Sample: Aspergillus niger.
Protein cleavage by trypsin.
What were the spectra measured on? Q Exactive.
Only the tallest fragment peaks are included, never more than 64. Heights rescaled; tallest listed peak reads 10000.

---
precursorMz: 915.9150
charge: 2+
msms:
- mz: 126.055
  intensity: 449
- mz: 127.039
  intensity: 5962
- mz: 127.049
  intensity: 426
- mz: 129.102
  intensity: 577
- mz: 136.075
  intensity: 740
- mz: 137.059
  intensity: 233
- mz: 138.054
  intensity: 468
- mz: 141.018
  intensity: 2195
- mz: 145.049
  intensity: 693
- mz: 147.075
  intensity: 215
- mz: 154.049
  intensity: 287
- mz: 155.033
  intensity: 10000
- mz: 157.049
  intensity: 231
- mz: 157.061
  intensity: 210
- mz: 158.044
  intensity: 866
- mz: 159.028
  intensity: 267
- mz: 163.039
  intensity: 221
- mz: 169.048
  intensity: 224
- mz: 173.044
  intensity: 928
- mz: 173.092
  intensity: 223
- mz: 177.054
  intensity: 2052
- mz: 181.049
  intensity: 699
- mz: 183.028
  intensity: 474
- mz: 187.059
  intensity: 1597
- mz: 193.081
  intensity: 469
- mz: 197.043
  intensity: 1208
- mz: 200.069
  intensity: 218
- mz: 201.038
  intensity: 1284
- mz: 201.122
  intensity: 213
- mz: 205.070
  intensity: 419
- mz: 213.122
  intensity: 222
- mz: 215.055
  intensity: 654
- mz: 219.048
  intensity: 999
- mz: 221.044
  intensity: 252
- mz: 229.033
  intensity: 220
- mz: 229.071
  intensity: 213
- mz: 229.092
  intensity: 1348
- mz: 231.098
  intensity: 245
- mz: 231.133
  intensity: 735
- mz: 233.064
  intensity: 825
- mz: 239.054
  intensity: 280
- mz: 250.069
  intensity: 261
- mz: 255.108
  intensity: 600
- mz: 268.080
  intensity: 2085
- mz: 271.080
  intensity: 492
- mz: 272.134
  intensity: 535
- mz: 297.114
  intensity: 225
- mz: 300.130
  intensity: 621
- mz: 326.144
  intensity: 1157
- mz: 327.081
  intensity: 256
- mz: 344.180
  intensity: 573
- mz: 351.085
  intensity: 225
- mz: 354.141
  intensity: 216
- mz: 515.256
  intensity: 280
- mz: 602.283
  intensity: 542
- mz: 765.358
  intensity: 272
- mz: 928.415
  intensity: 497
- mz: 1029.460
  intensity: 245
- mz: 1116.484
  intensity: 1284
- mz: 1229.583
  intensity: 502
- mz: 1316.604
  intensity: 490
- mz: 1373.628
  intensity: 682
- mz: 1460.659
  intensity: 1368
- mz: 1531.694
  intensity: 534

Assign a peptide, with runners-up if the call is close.
1. GGNAASGSLSTYYSGARPD 99%

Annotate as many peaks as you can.
y2+ +PD: 231.098
y5+ +GAR: 515.256
y6+ +S: 602.283
y7+ +Y: 765.358
y8+ +Y: 928.415
y9+ +T: 1029.460
y10+ +S: 1116.484
y11+ +L: 1229.583
y12+ +S: 1316.604
y13+ +G: 1373.628
y14+ +S: 1460.659
y15+ +A: 1531.694
b3+ +GGN: 229.092
b4+ +A: 300.130
b5-NH3+: 354.141
a4+: 272.134
imm. Y: 136.075

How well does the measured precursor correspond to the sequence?
The error is -1.4 ppm, given a calculated m/z of 915.9163.

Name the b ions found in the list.
b3 and b4.

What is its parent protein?
Alpha-L-arabinofuranosidase B (abfB, P42255), residues 259 to 277.